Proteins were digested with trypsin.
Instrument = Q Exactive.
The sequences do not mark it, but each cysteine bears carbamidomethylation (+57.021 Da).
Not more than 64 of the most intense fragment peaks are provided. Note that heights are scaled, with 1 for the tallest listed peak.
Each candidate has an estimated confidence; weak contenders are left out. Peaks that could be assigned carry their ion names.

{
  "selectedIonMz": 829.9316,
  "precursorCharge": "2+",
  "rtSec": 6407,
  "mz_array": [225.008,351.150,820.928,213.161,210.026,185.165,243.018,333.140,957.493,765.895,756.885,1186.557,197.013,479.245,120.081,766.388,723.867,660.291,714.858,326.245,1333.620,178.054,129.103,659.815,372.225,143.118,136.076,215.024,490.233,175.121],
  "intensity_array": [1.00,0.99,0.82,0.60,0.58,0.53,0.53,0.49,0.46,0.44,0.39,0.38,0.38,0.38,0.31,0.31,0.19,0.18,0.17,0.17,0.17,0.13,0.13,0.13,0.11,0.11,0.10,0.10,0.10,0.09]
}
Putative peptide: unknown
Measured neutral mass: 1657.849 Da